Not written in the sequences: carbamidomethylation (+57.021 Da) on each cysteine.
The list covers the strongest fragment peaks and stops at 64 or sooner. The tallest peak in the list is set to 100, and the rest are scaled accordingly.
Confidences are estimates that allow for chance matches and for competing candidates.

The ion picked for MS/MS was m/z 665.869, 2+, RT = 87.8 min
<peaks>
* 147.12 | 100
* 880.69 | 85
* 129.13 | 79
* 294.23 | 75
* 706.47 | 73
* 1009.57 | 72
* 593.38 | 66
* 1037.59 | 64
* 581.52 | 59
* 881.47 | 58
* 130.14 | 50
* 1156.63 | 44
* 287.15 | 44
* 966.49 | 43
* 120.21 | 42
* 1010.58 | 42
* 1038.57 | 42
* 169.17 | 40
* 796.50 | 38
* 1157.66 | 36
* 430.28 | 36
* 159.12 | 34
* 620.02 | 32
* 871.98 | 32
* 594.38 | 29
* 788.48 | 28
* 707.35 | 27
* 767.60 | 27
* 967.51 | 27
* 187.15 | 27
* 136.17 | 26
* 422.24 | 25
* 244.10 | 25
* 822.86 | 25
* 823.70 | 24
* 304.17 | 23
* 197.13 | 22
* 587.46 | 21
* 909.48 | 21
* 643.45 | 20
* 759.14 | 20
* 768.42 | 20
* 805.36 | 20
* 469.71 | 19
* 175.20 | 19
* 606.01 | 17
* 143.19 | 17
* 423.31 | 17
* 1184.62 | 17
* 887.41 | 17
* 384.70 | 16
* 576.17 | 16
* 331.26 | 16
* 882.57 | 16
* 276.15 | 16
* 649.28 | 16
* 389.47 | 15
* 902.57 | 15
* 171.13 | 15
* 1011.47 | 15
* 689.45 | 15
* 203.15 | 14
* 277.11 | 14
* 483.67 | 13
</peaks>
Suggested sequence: FRFPTFLGAFK, probability 0.99
Elemental formula: C68H95N15O13; Theoretical neutral mass: 1329.7234 Da; Explained intensity: 34%; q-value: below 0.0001; Precursor neutral mass: 1329.723 Da; Stretches of unproven order: F1-R2, P4-T5
Ion assignments:
<peaks>
* 147.12 | 100 "y1+"
* 880.69 | 85 "y8+"
* 129.13 | 79 "y1-H2O+"
* 294.23 | 75 "y2+"
* 706.47 | 73 "unassigned"
* 1009.57 | 72 "unassigned"
* 593.38 | 66 "unassigned"
* 1037.59 | 64 "b9+"
* 581.52 | 59 "unassigned"
* 881.47 | 58 "unassigned"
* 130.14 | 50 "unassigned"
* 1156.63 | 44 "unassigned"
* 287.15 | 44 "b2-NH3+"
* 966.49 | 43 "b8+"
* 120.21 | 42 "unassigned"
* 1010.58 | 42 "unassigned"
* 1038.57 | 42 "b9+ M+1"
* 169.17 | 40 "unassigned"
* 796.50 | 38 "b6+"
* 1157.66 | 36 "unassigned"
* 430.28 | 36 "unassigned"
* 159.12 | 34 "unassigned"
* 620.02 | 32 "unassigned"
* 871.98 | 32 "unassigned"
* 594.38 | 29 "unassigned"
* 788.48 | 28 "unassigned"
* 707.35 | 27 "unassigned"
* 767.60 | 27 "unassigned"
* 967.51 | 27 "b8+ M+1"
* 187.15 | 27 "unassigned"
* 136.17 | 26 "unassigned"
* 422.24 | 25 "y4+"
* 244.10 | 25 "unassigned"
* 822.86 | 25 "unassigned"
* 823.70 | 24 "unassigned"
* 304.17 | 23 "b2+"
* 197.13 | 22 "unassigned"
* 587.46 | 21 "unassigned"
* 909.48 | 21 "b7+"
* 643.45 | 20 "unassigned"
* 759.14 | 20 "unassigned"
* 768.42 | 20 "unassigned"
* 805.36 | 20 "unassigned"
* 469.71 | 19 "unassigned"
* 175.20 | 19 "unassigned"
* 606.01 | 17 "unassigned"
* 143.19 | 17 "unassigned"
* 423.31 | 17 "unassigned"
* 1184.62 | 17 "b10+"
* 887.41 | 17 "unassigned"
* 384.70 | 16 "unassigned"
* 576.17 | 16 "unassigned"
* 331.26 | 16 "unassigned"
* 882.57 | 16 "unassigned"
* 276.15 | 16 "a2+ or y2-H2O+"
* 649.28 | 16 "b5+"
* 389.47 | 15 "unassigned"
* 902.57 | 15 "unassigned"
* 171.13 | 15 "unassigned"
* 1011.47 | 15 "unassigned"
* 689.45 | 15 "unassigned"
* 203.15 | 14 "unassigned"
* 277.11 | 14 "unassigned"
* 483.67 | 13 "unassigned"
</peaks>

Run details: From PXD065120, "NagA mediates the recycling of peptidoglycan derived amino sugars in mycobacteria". The sample under study is from Mycolicibacterium smegmatis. Sample details: material: whole cells; medium: Middlebrook 7H9; time: mid-exponential phase (OD600 0.8); genotype: wild type. Enzymatic digestion was performed using trypsin. Instrument used: Orbitrap Fusion. Fragment m/z values are accurate only to about 0.5.